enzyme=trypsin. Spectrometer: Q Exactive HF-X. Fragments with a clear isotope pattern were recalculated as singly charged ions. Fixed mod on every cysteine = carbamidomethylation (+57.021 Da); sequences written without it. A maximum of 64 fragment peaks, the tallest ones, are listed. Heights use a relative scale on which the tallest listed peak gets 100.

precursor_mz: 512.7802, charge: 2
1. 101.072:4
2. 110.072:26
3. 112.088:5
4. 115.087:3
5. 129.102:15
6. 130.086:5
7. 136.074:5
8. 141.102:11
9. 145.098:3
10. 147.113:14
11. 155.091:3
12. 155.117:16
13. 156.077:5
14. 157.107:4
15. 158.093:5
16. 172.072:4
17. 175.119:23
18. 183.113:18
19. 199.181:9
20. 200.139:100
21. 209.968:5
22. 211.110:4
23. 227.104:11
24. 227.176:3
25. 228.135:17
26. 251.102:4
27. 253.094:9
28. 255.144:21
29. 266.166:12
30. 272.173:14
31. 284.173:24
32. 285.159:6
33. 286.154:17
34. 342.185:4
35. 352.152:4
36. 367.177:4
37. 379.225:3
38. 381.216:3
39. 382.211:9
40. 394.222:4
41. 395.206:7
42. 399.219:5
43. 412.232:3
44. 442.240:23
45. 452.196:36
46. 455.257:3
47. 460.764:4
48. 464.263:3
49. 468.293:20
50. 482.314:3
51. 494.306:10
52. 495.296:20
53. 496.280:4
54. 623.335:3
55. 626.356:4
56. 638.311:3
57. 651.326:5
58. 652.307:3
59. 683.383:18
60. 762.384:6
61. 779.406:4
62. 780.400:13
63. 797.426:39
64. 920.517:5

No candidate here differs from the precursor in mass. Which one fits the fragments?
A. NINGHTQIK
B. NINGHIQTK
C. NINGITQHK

C.

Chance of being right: 99%
Fragment assignments: 200.139 (a2), 797.426 (y7), 110.072 (H immonium), 284.173 (y2), 683.383 (y6), 228.135 (b2), 129.102 (y1-H2O), 147.113 (y1), 780.400 (y7-NH3), 395.206 (y3-NH3), 399.219 (y7++), 130.086 (y1-NH3), 394.222 (y3-H2O), 626.356 (y5), 172.072 (internal-NG), 101.072 (Q immonium), 779.406 (y7-H2O), 211.110 (b2-NH3), 412.232 (y3)